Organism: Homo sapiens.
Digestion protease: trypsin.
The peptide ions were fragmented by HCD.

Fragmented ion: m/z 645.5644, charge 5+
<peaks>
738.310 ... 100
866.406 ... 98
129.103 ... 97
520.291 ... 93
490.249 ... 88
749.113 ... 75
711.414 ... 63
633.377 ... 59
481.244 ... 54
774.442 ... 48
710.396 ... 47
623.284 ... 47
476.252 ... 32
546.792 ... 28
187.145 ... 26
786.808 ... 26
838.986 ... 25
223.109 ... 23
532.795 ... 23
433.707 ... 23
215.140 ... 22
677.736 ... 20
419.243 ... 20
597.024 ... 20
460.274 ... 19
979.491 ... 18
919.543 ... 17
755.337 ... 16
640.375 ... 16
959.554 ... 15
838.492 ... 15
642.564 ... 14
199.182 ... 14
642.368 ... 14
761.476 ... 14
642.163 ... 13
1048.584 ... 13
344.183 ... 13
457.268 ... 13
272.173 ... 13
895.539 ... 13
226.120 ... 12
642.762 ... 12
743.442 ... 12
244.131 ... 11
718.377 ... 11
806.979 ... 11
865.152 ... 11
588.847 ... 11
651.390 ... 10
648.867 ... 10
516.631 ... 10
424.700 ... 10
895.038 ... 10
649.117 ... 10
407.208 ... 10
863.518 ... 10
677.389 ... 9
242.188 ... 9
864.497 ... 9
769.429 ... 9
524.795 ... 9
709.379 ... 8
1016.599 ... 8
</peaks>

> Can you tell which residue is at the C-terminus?
The residue is arginine (R).

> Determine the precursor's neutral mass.
3222.786 Da, where the mass equals 5 times (m/z − 1.00728).

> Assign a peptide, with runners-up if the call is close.
1) SYRSEDKILTIEIKKGWKEGTKITFPR - confident, 99%

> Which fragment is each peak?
{"b6": 738.310, "b7": 866.406, "y4": 520.291, "b8 2+": 490.249, "y19 3+": 749.113, "y18 3+": 711.414, "y5": 633.377, "b8-H2O 2+": 481.244, "y13 2+": 774.442, "y12 2+": 710.396, "b5": 623.284, "b9 2+": 546.792, "int LT-CO": 187.145, "y20 3+": 786.808, "y14 2+ M+1": 838.986, "a2": 223.109, "b7 2+": 433.707, "int LT": 215.140, "y17 3+": 677.736, "y3": 419.243, "y15 3+": 597.024, "y8 2+": 460.274, "b8": 979.491, "y8": 919.543, "y16 2+": 959.554, "y14 2+": 838.492, "prec-NH3 5+ M+2": 642.564, "prec-NH3 5+ M+1": 642.368, "y6": 761.476, "prec-NH3 5+": 642.163, "y9": 1048.584, "int TIE": 344.183, "int LTIE": 457.268, "y2": 272.173, "y15 2+ M+1": 895.539, "prec-NH3 5+ M+3": 642.762, "int DK": 244.131, "b12 2+": 718.377, "y10 2+": 588.847, "y13 3+": 516.631, "b7-H2O 2+": 424.700, "y15 2+": 895.038, "b3": 407.208, "int KI": 242.188, "y9 2+": 524.795, "b12-H2O 2+": 709.379}

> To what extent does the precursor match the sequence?
The calculated m/z equals 645.5626; accordingly, the error equals +2.8 ppm.

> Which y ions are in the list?
y2, y3, y4, y5, y6, y8, y9, y10, y12, y13, y14, y15, y16, y17, y18, y19 and y20.

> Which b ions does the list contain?
b3, b5, b6, b7, b8, b9 and b12.

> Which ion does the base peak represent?
The identity of the m/z 738.310 peak is b6: the first 6 residues (SYRSED), charge 1+.